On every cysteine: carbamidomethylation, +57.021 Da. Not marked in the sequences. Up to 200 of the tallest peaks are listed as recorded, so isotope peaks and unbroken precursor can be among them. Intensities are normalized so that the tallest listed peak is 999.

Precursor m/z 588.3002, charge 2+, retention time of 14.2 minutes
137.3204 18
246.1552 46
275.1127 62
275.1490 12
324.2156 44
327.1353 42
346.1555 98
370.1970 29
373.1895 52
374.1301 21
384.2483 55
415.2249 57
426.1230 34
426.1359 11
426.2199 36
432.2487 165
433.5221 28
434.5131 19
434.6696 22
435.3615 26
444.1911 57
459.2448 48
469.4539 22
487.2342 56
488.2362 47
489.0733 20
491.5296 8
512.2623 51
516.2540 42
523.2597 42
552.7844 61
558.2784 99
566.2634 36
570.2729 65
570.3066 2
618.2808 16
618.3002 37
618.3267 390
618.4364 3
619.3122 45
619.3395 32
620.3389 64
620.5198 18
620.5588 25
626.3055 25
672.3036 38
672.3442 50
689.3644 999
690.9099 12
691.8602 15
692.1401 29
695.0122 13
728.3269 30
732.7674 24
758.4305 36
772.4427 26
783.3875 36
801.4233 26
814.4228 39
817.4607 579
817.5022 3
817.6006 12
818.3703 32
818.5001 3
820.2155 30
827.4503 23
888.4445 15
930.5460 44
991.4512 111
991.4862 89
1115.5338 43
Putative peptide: not identified
Measured neutral mass: 1174.586 Da

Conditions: The sample was prepared from Mus musculus. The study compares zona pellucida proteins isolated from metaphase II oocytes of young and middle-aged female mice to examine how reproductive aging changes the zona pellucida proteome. Sample conditions: material: zona pellucida from MII oocytes. Proteolysis: trypsin.